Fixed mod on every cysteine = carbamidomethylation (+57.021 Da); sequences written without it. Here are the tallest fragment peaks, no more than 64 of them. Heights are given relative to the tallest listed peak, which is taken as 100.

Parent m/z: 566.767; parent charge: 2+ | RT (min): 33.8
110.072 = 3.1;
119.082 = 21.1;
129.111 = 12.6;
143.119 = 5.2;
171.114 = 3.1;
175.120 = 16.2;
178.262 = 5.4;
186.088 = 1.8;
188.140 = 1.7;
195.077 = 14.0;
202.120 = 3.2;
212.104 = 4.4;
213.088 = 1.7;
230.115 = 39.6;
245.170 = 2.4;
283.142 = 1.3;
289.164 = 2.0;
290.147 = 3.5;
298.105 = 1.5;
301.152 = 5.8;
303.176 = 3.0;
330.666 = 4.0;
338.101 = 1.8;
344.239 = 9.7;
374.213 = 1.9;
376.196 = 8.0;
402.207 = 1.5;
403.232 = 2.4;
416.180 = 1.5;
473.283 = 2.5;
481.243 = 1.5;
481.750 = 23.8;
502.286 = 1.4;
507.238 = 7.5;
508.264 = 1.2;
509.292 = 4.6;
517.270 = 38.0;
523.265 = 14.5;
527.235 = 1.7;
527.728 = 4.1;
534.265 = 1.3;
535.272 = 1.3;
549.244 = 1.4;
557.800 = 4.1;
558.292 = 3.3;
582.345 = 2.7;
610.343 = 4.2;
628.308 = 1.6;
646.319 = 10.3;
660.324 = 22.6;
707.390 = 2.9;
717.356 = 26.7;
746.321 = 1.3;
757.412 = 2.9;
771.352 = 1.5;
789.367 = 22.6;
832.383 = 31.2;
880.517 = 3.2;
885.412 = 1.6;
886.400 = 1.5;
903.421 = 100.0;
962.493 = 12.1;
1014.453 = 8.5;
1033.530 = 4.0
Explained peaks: 175.120: y1, 202.120: a2, 212.104: b2-H2O, 213.088: b2-NH3, 230.115: b2, 283.142: b3-H2O, 290.147: y2, 301.152: b3, 403.232: y3, 416.180: b4, 507.238: y9-H2O++, 517.270: y4, 628.308: y5-H2O, 646.319: y5, 717.356: y6, 832.383: y7, 885.412: y8-H2O, 886.400: y8-NH3, 903.421: y8, 1014.453: y9-NH3
Peptide candidates:
1) TQADAENIDR - 99%
Mods: none | Chemical formula: C44H73N15O20 | Calculated monoisotopic mass: 1131.5156 Da | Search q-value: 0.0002 | Measured neutral mass: 1131.519 Da | Residues whose order the peaks leave open: T1-Q2

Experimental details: The sample was taken from Rhizobium etli CFN 42. Cells lysed in urea/CHAPS, reduced, alkylated with IAA, ethanol-precipitated, lysines chemically acetylated, trypsin-digested, SDC removed; nano-LC-MS/MS on Orbitrap, MaxQuant label-free identification. Sample conditions: strain: CFN42; material: bacteroids from root nodules; setting: symbiosis with Phaseolus vulgaris; time: 18 days post-inoculation. Digestion was done with trypsin. The instrument was LTQ, and the fragmentation method was HCD.